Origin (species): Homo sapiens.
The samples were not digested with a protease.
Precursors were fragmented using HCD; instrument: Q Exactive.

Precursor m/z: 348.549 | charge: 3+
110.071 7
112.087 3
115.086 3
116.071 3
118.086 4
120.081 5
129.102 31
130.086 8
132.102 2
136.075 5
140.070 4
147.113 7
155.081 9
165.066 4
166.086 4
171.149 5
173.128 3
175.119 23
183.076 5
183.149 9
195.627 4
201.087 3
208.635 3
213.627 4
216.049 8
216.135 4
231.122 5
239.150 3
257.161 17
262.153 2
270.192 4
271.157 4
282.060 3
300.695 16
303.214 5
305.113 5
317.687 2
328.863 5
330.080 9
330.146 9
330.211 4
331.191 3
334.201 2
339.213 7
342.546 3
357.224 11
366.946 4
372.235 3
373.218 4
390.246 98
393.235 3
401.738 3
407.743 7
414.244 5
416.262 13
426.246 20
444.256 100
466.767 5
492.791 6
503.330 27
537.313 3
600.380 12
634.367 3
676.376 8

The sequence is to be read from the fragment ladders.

The precursor at m/z 348.549 with charge 3+ has a neutral mass of 1042.625 Da.

y ions: C-terminus first, starting mass water plus a proton (19.018):
y1 175.119: +156.101 = R
y2 303.214: +128.095 = K
y3 390.246: +87.032 = S
y4 503.330: +113.084 = L/I
y5 600.380: +97.050 = P
Delta (MH+ - last y): 443.25 = a gap of unknown composition

The b-ion series, read from the N-terminus, with a start of 1.007 (one proton):
b2 270.192: +269.185 = maybe L/I + R; order not shown
b3 357.224: +87.032 = S
b4 444.256: +87.032 = S

What the steps support is (269.185 Da)SSPLSKR; they leave the rest open. L is written for L/I.

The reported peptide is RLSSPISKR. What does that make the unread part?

269.185 = RL (calculated 269.185)
Peptide mass: 1042.625 Da (calculated).

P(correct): 99%
Marked peaks: b4 444.256 | y3 390.246 | y4 503.330 | y1 175.119 | b4-H2O 426.246 | y5++ 300.695 | a4 416.262 | y5 600.380 | b3 357.224 | b3-H2O 339.213 | y2 303.214 | b2 270.192 | b5++ 271.157 | y3-NH3 373.218 | y3++ 195.627 | b4-H2O++ 213.627 | int. SK 216.135 | imm R-NH3 112.087 | y3-H2O 372.235 | prec-H2O+++ 342.546 | b5-H2O++ 262.153